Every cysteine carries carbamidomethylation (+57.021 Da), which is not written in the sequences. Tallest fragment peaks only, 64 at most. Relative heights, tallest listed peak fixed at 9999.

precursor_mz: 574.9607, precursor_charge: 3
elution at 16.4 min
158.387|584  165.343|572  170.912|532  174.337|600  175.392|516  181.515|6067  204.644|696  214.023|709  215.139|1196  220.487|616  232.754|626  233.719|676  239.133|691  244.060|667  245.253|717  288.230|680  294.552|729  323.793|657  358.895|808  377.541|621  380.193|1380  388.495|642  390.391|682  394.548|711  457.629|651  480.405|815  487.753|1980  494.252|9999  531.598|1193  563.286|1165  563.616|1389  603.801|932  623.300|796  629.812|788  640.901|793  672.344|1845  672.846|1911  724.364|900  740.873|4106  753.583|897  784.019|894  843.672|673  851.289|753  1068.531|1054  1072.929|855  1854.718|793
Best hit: LEHGEVIRDETPAEK (tentative)
Precursor neutral mass: 1721.860 Da
Peak assignments: y12^2 at 672.34; y13^2 at 740.87; y13^3 at 494.25; b3 at 380.19; b13^2 at 724.36; a2 at 215.14; y12^2 M+1 at 672.85

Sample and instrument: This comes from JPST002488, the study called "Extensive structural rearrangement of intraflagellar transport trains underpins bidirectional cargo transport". Organism: Chlamydomonas reinhardtii. Recorded for this sample: strain: CC-4422 (dhc1b-3, mt+); genotype: dhc1b-3 temperature-sensitive dynein-2 heavy chain mutant; material: cilia; treatment: 34 °C for 10 hours, in situ DSSO cross-linking; medium: Tris-acetate-phosphate (TAP); extract: DSSO cross-linked peptides, size exclusion chromatography fraction; fraction: SEC C4. Peptides were produced with trypsin as the protease. These spectra were measured on Orbitrap Eclipse.